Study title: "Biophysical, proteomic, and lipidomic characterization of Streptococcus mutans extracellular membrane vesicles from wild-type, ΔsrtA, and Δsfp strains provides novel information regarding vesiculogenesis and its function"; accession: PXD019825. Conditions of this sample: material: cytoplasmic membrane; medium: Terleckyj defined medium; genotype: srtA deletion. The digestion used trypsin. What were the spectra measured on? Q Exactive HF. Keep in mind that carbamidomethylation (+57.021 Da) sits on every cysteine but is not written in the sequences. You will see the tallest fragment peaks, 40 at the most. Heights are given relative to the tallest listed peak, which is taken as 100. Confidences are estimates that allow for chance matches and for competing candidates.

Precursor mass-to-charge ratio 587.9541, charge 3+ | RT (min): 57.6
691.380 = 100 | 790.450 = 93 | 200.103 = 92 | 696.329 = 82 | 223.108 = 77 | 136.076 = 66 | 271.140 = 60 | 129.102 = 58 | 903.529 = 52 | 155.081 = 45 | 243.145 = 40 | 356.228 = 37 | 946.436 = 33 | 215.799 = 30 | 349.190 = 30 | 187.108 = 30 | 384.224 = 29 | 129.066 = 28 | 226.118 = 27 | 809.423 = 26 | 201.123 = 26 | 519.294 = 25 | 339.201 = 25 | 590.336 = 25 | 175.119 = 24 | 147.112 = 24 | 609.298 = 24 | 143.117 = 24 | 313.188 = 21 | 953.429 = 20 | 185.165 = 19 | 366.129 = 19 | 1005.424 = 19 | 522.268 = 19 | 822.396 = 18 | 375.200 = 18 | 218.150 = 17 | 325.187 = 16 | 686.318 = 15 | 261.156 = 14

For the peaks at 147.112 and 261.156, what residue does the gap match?
The residue mass of asparagine (N) is 114.043, which matches the gap of 114.044.

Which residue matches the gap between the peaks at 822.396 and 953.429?
The residue mass of methionine (M) is 131.040, which matches the gap of 131.033.

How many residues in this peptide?
15 residues.

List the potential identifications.
SDLNKYTMISSFNNK
Confidence in the match: 98%

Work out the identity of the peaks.
- 147.112: y1+
- 261.156: y2+
- 375.200: y3+
- 522.268: y4+
- 609.298: y5+
- 696.329: y6+
- 809.423: y7+
- 822.396: b7+
- 953.429: b8+
- 129.102: y1-H2O+
- 243.145: y2-H2O+
- 356.228: LNK internal
- 136.076: Imm-Y
Likely also present: AGAALVTAGLMAK/2 at m/z 587.34, with b2+ 129.066, b3+ 200.103, y2+ 218.150, b4+ 271.140, y3+ 349.190, b5+ 384.224, y5+ 519.294, y6+ 590.336, y7+ 691.380, y8+ 790.450, y9+ 903.529